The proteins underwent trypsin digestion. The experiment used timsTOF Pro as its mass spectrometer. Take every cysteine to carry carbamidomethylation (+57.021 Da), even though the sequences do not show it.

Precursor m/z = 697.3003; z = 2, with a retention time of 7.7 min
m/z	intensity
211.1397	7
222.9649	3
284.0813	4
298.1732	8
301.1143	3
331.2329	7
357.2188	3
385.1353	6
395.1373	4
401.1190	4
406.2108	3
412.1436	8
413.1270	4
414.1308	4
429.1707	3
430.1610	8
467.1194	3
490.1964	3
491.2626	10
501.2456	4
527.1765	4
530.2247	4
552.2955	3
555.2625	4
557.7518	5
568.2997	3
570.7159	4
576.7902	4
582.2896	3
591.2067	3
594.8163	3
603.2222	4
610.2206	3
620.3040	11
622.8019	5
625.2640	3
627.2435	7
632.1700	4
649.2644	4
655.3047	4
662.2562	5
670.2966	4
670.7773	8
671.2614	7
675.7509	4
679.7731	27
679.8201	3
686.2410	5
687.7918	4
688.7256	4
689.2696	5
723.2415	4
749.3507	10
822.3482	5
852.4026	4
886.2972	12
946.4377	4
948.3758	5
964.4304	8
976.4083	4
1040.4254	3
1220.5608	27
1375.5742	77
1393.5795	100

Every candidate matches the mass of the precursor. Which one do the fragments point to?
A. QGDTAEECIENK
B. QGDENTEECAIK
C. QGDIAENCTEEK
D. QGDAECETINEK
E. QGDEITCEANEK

Answer: B, QGDENTEECAIK.

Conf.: 0.99
Labelled peaks:
301.1143	b3
331.2329	y3
412.1436	b4-H2O
413.1270	b4-NH3
430.1610	b4
491.2626	y4
527.1765	b5-NH3
620.3040	y5
627.2435	b6-H2O
749.3507	y6
886.2972	b8-NH3
946.4377	y8-H2O
964.4304	y8
1393.5795	parent